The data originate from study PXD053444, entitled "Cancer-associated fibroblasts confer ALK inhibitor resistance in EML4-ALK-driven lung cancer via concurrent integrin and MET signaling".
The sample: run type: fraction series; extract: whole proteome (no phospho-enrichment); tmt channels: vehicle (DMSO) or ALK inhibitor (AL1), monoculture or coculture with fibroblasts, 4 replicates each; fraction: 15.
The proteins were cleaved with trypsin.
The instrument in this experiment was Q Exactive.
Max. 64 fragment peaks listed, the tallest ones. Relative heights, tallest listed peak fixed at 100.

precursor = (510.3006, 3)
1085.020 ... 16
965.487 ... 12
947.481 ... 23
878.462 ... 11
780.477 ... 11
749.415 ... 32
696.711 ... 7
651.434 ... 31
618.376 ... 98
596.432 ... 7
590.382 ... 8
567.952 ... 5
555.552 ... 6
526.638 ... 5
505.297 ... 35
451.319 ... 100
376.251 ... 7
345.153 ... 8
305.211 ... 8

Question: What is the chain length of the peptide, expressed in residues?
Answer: Residue count: 8.

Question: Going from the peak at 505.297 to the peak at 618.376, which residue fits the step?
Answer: The gap is 113.079, which matches leucine or isoleucine (L/I), residue mass 113.084.

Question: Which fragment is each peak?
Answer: y1 +K(+304.21) at 451.319; y3 +SI at 651.434; y4 +E at 780.477; b1 +(+304.21)-A at 376.251; b2 +E at 505.297; b3 +I at 618.376; b4 +M at 749.415; b5 +E at 878.462; b6 +S at 965.487; b6-H2O at 947.481; a3 at 590.382; cleaved tag at 305.211

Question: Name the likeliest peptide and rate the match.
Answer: (+304.21)-AEIMESIK(+304.21)
P(correct): 99%